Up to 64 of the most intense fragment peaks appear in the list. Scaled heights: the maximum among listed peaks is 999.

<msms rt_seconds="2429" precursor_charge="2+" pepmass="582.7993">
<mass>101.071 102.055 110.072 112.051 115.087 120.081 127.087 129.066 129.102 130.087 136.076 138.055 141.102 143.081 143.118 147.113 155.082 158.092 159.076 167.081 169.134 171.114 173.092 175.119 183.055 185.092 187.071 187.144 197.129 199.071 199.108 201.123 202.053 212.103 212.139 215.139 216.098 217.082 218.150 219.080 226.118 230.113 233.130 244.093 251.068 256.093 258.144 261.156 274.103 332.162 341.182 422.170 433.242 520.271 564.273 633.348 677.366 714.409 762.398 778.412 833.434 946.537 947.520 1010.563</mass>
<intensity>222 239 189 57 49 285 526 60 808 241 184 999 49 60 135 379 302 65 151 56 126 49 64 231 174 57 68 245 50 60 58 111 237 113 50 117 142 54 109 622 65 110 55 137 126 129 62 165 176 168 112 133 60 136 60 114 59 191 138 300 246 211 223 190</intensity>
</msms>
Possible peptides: {"GDTITLM[+15.9949]QAAK": "fairly confident, 90%"}
Formula: C48H85N13O18S | Theoretical neutral mass: 1163.5856 Da | Precursor error: -1.4 ppm | Matched intensity: 24% | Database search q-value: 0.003 | Species: Chlorella vulgaris | Measured neutral mass: 1163.584 Da | Order taken from the database: G1-T3, L6-A9
Peak annotations: y1-H2O+ at 129.102, y1+ at 147.113, y7+ at 778.412, y1-NH3+ at 130.087, immonium Q at 101.071, y7-CH4SO+ at 714.409, b3+ at 274.103, b3-H2O+ at 256.093, y2-NH3+ at 201.123, y2+ at 218.150, y6+ at 677.366

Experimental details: The biological source of the sample is Chlorella vulgaris. Pellets bead-homogenised in TRIS/NaCl/TCEP buffer with CHAPS rinse; acetone precipitation, TCEP reduction, iodoacetamide alkylation, trypsin digestion, C18 stage-tip desalting; nano-LC reversed-phase C18 245 min gradient on Q Exactive, DDA Top10 HCD, label-free. The sample: material: whole cells; treatment: spark discharge; extract: pellet; time: directly processed. Enzymatic digestion was performed using trypsin. The instrument was Q Exactive, and the fragmentation method was HCD.